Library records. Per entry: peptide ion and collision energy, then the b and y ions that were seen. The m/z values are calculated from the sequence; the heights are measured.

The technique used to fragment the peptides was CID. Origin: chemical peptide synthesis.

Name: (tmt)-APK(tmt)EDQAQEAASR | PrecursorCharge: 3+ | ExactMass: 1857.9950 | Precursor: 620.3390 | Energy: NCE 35
500.297 ... 9999 "b5++"
860.422 ... 3798 "y8+"
728.396 ... 3401 "b9++"
779.905 ... 3401 "y12++"
842.949 ... 2800 "b12++"
663.875 ... 1600 "b8++"
404.225 ... 1500 "y4+"
799.433 ... 1500 "b11++"
599.845 ... 1400 "b7++"
301.207 ... 1100 "b1+"
763.914 ... 1100 "b10++"
442.784 ... 1000 "b4++"
564.327 ... 800 "b6++"
732.363 ... 600 "y7+"
533.268 ... 400 "y5+"
661.326 ... 400 "y6+"
975.449 ... 400 "y9+"
378.263 ... 300 "b3++"
262.151 ... 100 "y2+"
755.518 ... 100 "b3+"
999.588 ... 100 "b5+"
1104.492 ... 100 "y10+"

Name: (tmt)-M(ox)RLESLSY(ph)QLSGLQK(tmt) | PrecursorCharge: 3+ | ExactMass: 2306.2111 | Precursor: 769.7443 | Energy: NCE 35
717.339 ... 9999 "b9++"
761.472 ... 7699 "y5+"
902.449 ... 7001 "b13++"
674.440 ... 6000 "y4+"
504.334 ... 5497 "y2+"
376.276 ... 3798 "y1+"
966.479 ... 3798 "b14++"
845.907 ... 2800 "b12++"
488.278 ... 2700 "b6++"
617.418 ... 1899 "y3+"
874.556 ... 1899 "y6+"
653.309 ... 1600 "b8++"
377.206 ... 900 "b1+"
388.220 ... 800 "b4++"
431.736 ... 700 "b5++"
775.433 ... 700 "b4+"
975.549 ... 700 "b6+"
1002.615 ... 700 "y7+"
1332.676 ... 700 "y9+"
531.794 ... 600 "b7++"
773.881 ... 600 "b10++"
817.397 ... 500 "b11++"
533.307 ... 400 "b2+"
646.391 ... 400 "b3+"
723.384 ... 400 "y10++"
862.465 ... 400 "b5+"
267.157 ... 300 "b2++"
381.240 ... 300 "y5++"
1245.644 ... 300 "y8+"
323.699 ... 200 "b3++"
337.724 ... 200 "y4++"
501.811 ... 200 "y7++"
966.014 ... 200 "y14++"
1305.611 ... 200 "b8+"
1433.670 ... 200 "b9+"
252.671 ... 100 "y2++"
309.213 ... 100 "y3++"
623.326 ... 100 "y8++"
1062.582 ... 100 "b7+"
1445.760 ... 100 "y10+"
1532.792 ... 100 "y11+"

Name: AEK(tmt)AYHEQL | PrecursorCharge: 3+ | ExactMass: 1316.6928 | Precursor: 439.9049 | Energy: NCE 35
593.806 ... 9999 "b8++"
559.314 ... 6298 "y7++"
279.676 ... 3100 "b3++"
396.726 ... 2800 "b5++"
201.087 ... 1500 "b2+"
529.777 ... 1100 "b7++"
558.345 ... 900 "b3+"
689.325 ... 900 "y5+"
315.195 ... 800 "b4++"
465.256 ... 800 "b6++"
760.362 ... 800 "y6+"
132.102 ... 300 "y1+"
380.685 ... 300 "y6++"
526.262 ... 300 "y4+"
623.835 ... 300 "y8++"
629.382 ... 200 "b4+"
345.166 ... 100 "y5++"
389.203 ... 100 "y3+"

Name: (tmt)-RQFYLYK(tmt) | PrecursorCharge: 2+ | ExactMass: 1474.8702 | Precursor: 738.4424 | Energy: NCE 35
1090.613 ... 9999 "y6+"
376.276 ... 7900 "y1+"
661.398 ... 7597 "b3+"
539.339 ... 6899 "y2+"
1100.609 ... 6801 "b6+"
652.423 ... 6298 "y3+"
386.271 ... 5297 "b1+"
962.555 ... 3899 "y5+"
937.546 ... 3200 "b5+"
815.486 ... 2800 "y4+"
824.462 ... 2099 "b4+"
514.330 ... 1300 "b2+"
550.808 ... 900 "b6++"
412.734 ... 300 "b4++"
469.276 ... 300 "b5++"
545.810 ... 100 "y6++"

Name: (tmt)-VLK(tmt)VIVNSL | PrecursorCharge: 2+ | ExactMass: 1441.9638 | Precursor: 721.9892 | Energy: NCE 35
555.904 ... 9999 "b6++"
656.442 ... 8398 "b8++"
612.926 ... 8100 "b7++"
506.370 ... 7699 "b5++"
449.828 ... 5200 "b4++"
1011.733 ... 1400 "b5+"
1114.740 ... 1400 "y8+"
329.239 ... 1100 "b1+"
1110.802 ... 1000 "b6+"
799.581 ... 800 "b3+"
898.649 ... 800 "b4+"
1001.656 ... 800 "y7+"
442.323 ... 600 "b2+"
644.398 ... 200 "y6+"
333.177 ... 100 "y3+"

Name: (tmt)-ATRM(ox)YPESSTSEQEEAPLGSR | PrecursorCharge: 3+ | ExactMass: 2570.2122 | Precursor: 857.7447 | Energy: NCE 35
986.490 ... 9999 "y9+"
600.346 ... 6664 "y6+"
793.372 ... 6664 "b12++"
529.309 ... 5000 "y5+"
729.389 ... 5000 "y7+"
1021.962 ... 5000 "b16++"
547.779 ... 3332 "b7++"
921.922 ... 3332 "b14++"
1199.057 ... 1666 "b20++"
1202.565 ... 1666 "y11+"

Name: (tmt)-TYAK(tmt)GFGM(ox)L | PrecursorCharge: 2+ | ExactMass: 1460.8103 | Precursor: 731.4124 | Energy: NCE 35
461.792 ... 9999 "b4++"
563.837 ... 8700 "b6++"
665.865 ... 7900 "b8++"
592.347 ... 7001 "b7++"
490.302 ... 4399 "b5++"
331.218 ... 3899 "b1+"
494.281 ... 3601 "b2+"
565.318 ... 3601 "b3+"
922.576 ... 2700 "b4+"
1131.607 ... 2700 "y8+"
968.544 ... 2300 "y7+"
897.507 ... 2199 "y6+"
566.307 ... 1400 "y8++"
1126.666 ... 1200 "b6+"
979.598 ... 800 "b5+"
540.249 ... 600 "y5+"
1183.688 ... 600 "b7+"
336.159 ... 300 "y3+"
279.137 ... 200 "y2+"
483.227 ... 100 "y4+"

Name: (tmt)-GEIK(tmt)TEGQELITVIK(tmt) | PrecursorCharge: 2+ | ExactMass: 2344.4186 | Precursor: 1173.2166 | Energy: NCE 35
1656.957 ... 9999 "b11+"
1116.667 ... 9296 "b6+"
689.476 ... 8769 "y4+"
772.440 ... 8598 "b10++"
1229.767 ... 7895 "y9+"
828.982 ... 7543 "b11++"
489.360 ... 7192 "y2+"
886.576 ... 6142 "b4+"
1430.789 ... 5966 "b9+"
1543.873 ... 5966 "b10+"
376.276 ... 5790 "y1+"
965.603 ... 5615 "y13++"
1970.157 ... 5615 "b14+"
1459.857 ... 5087 "y11+"
715.898 ... 4912 "b9++"
1857.073 ... 4736 "b13+"
879.506 ... 4560 "b12++"
915.644 ... 4384 "y6+"
588.428 ... 3859 "y3+"
1758.005 ... 3684 "b12+"
985.582 ... 3508 "b14++"
802.560 ... 2983 "y5+"
929.040 ... 2983 "b13++"
1301.747 ... 2807 "b8+"
909.061 ... 2632 "y12++"
1358.809 ... 2632 "y10+"
1044.687 ... 2280 "y7+"
987.624 ... 2106 "b5+"
1817.115 ... 1930 "y12+"
416.234 ... 1404 "b2+"
529.318 ... 1228 "b3+"
651.377 ... 1053 "b8++"
1030.124 ... 1053 "y14++"
1930.199 ... 702 "y13+"
587.348 ... 351 "b7++"
615.387 ... 175 "y9++"

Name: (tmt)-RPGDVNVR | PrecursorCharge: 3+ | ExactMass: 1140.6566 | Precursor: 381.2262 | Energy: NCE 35
328.190 ... 9999 "b4++"
434.746 ... 7143 "b6++"
487.299 ... 4643 "y4+"
175.119 ... 2856 "y1+"
484.280 ... 2856 "b7++"
388.230 ... 1786 "y3+"
274.187 ... 1071 "y2+"
193.639 ... 714 "b1++"
386.271 ... 357 "b1+"
483.324 ... 357 "b2+"
602.326 ... 357 "y5+"
756.400 ... 357 "y7+"

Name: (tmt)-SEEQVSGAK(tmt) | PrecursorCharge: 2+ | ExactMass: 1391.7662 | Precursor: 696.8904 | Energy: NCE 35
591.366 ... 9999 "y4+"
504.334 ... 8700 "y3+"
575.287 ... 8598 "b3+"
802.414 ... 8398 "b5+"
690.435 ... 6401 "y5+"
947.536 ... 6098 "y7+"
376.276 ... 5698 "y1+"
1017.505 ... 5297 "b8+"
818.493 ... 5200 "y6+"
703.346 ... 4899 "b4+"
446.245 ... 3899 "b2+"
447.313 ... 3601 "y2+"
889.446 ... 2800 "b6+"
317.202 ... 2300 "b1+"
1076.578 ... 1899 "y8+"
946.468 ... 1400 "b7+"
409.750 ... 400 "y6++"
538.793 ... 200 "y8++"

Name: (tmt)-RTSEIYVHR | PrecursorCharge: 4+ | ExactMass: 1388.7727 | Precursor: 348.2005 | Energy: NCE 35
490.274 ... 9999 "b6++"
408.722 ... 8100 "y6++"
312.178 ... 5000 "y2+"
411.246 ... 2600 "y3+"
352.200 ... 2099 "b4++"
539.808 ... 1400 "b7++"
175.119 ... 1100 "y1+"
156.593 ... 700 "y2++"
287.658 ... 600 "y4++"
206.127 ... 500 "y3++"
405.894 ... 400 "b8+++"
574.351 ... 400 "b3+"
386.271 ... 200 "b1+"
193.639 ... 100 "b1++"
244.163 ... 100 "b2++"
301.828 ... 100 "y7+++"
452.238 ... 100 "y7++"